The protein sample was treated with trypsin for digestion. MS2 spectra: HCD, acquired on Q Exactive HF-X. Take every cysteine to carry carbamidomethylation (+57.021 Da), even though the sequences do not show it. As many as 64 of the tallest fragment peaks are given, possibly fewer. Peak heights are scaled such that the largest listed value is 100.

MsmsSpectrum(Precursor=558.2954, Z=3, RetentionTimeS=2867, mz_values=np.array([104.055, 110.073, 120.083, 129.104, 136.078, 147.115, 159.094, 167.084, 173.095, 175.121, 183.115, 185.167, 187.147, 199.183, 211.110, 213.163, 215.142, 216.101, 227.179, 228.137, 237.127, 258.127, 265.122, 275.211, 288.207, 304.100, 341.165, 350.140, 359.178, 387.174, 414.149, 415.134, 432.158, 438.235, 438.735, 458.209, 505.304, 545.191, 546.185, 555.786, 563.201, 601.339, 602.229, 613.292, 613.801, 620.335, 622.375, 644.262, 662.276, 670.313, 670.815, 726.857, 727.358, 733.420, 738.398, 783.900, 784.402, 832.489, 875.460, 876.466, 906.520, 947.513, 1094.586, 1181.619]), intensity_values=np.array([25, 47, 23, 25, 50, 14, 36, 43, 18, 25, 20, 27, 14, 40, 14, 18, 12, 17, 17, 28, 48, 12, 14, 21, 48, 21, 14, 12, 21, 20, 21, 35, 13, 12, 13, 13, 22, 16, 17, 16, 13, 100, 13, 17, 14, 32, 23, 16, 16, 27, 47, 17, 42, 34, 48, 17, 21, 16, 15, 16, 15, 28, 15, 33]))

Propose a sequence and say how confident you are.
INTYSFDVLDTEKK (confident, 99%)

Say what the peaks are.
147.115,y1
275.211,y2
505.304,y4
620.335,y5
733.420,y6
832.489,y7
947.513,y8
1094.586,y9
1181.619,y10
228.137,b2
129.104,y1-H2O
211.110,b2-NH3
350.140,SFD internal
120.083,F immonium
136.078,Y immonium
Likely co-fragmented peptide: QMGDMVIIDDYAHHPSEIR/4 at m/z 557.52, with y1 175.121, y2 288.207, b4 432.158, b5 563.201, y5 601.339, b6 662.276, y6 738.398, y7 875.460